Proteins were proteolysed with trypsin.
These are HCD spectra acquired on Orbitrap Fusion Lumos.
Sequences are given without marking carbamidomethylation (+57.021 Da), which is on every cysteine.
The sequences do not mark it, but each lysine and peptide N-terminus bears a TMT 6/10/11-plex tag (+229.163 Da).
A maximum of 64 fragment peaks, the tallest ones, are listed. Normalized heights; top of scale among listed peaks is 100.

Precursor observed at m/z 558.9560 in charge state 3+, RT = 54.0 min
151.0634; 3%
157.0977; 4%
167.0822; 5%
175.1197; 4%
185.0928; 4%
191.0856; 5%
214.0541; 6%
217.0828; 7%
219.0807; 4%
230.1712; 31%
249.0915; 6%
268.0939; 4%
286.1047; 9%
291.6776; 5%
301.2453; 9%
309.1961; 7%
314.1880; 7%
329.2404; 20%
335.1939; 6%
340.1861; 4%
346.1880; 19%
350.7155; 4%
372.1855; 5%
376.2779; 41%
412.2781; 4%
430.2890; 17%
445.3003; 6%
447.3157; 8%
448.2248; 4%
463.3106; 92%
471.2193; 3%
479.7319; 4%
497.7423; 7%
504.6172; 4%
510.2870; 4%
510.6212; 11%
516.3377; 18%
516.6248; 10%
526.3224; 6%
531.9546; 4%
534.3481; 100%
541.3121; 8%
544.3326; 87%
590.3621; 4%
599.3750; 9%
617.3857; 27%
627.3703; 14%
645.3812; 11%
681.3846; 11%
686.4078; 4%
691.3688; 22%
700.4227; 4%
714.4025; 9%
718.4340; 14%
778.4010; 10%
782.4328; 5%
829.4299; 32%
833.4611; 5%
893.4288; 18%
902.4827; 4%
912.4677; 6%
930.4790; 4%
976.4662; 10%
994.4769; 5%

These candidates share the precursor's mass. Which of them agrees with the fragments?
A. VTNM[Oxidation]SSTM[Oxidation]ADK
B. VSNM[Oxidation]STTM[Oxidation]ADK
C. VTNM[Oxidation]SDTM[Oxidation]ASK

Best fit: C
Matches (b and y ions) = 6 for A, 2 for B and 12 for C.

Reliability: 99%
Interpreted peaks: {"376.2779": "y1", "463.3106": "y2", "534.3481": "y3", "681.3846": "y4", "782.4328": "y5", "329.2404": "b1", "430.2890": "b2", "544.3326": "b3", "691.3688": "b4", "778.4010": "b5", "893.4288": "b6", "994.4769": "b7", "445.3003": "y2-H2O", "617.3857": "y4-CH4SO", "718.4340": "y5-CH4SO", "833.4611": "y6-CH4SO", "412.2781": "b2-H2O", "526.3224": "b3-H2O", "627.3703": "b4-CH4SO", "714.4025": "b5-CH4SO", "829.4299": "b6-CH4SO", "930.4790": "b7-CH4SO", "976.4662": "b7-H2O", "301.2453": "a1", "516.3377": "a3", "191.0856": "M[Oxidation]A-CO internal", "217.0828": "DT internal", "219.0807": "M[Oxidation]A internal", "249.0915": "TM[Oxidation] internal", "230.1712": "tag ion"}